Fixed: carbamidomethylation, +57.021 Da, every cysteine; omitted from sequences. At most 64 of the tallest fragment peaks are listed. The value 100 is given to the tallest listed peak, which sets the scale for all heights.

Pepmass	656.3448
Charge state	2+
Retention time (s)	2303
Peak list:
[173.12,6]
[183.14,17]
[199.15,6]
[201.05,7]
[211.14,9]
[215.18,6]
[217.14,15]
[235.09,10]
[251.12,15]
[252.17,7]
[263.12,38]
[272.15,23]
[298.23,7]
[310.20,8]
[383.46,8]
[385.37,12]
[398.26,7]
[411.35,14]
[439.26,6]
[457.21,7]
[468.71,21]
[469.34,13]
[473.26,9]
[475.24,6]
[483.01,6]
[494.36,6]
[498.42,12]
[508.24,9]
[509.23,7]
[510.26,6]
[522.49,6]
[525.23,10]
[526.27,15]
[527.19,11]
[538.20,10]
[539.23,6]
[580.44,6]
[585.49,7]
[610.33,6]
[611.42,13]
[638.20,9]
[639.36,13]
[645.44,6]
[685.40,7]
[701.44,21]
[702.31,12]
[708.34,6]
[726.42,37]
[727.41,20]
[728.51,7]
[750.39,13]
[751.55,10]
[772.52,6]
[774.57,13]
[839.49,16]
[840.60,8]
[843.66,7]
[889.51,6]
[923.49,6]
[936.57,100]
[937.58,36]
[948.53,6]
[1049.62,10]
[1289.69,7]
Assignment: FDIPISIDTYK
Confidence: secure
Calculated mass: 1310.6758 Da
Precursor mass error: -0.6 ppm
Intensity explained: 47%
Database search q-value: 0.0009
Residues the ladder does not order: F1-D2, Y10-K11
Peaks accounted for: a2 (235.09) | b2 (263.12) | y2 (310.20) | y3 (411.35) | y8++ (468.71) | b4 (473.26) | y4-H2O (508.24) | y4 (526.27) | y5 (639.36) | a6 (645.44) | y6-H2O (708.34) | y6 (726.42) | y6 isotope (727.41) | y7 (839.49) | y7 isotope (840.60) | y8 (936.57) | y8 isotope (937.58) | y9 (1049.62)

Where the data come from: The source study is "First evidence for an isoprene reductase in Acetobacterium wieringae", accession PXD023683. Conditions of this sample: organism: enrichment culture (Acetobacterium wieringae and Comamonas sp.); material: cells; medium: H2/bicarbonate minimal medium; treatment: isoprene; time: 10 days. The digest was prepared with trypsin. Spectra from Orbitrap Fusion Lumos, fragmentation method HCD. Low-resolution MS/MS; allow 0.5 m/z on fragment masses.